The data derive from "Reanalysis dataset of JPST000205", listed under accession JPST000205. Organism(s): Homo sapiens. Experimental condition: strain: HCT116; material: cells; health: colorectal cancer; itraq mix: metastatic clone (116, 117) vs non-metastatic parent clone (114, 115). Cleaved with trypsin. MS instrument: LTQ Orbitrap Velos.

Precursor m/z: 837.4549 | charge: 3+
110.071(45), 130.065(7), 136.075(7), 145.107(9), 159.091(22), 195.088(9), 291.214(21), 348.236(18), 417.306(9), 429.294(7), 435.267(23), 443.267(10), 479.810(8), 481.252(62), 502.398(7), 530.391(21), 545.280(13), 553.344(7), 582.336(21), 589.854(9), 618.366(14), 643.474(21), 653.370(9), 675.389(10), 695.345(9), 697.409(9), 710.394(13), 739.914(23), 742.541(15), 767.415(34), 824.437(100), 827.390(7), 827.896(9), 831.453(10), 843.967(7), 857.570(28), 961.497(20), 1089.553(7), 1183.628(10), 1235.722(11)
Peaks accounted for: [(291.214, "y1"), (348.236, "y2"), (435.267, "y3"), (582.336, "y4"), (653.370, "y5"), (710.394, "y6"), (767.415, "y7"), (824.437, "y8"), (961.497, "y9"), (481.252, "y9^2+"), (1089.553, "y11"), (545.280, "y11^2+"), (695.345, "y14^2+"), (827.390, "y16^2+"), (417.306, "b1"), (530.391, "b2"), (643.474, "b3"), (742.541, "b4"), (857.570, "b5"), (479.810, "b6^2+"), (589.854, "b8^2+"), (1235.722, "b9"), (618.366, "b9^2+"), (739.914, "b11^2+"), (843.967, "b13^2+"), (502.398, "a2"), (831.453, "parent-H2O^3+"), (195.088, "int. HG"), (110.071, "imm. H"), (136.075, "imm. Y"), (159.091, "imm. W"), (827.896, "y16^2+ M+1")]
Plausible peptides:
* [+144.1021]-K[+144.1021]IIVDTYGGWGAHGGGAFSGK[+144.1021] (99%)
PTMs: an iTRAQ 4-plex tag on the N-terminus, an iTRAQ 4-plex tag on K1 and an iTRAQ 4-plex tag on K21 | Formula: C107[13C]9H176N29[15N]3O30 | Monoisotopic mass: 2509.3443 Da | Error: -0.6 ppm | Share of listed intensity explained: 90% | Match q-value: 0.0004 | Order not fixed by the main ion series: none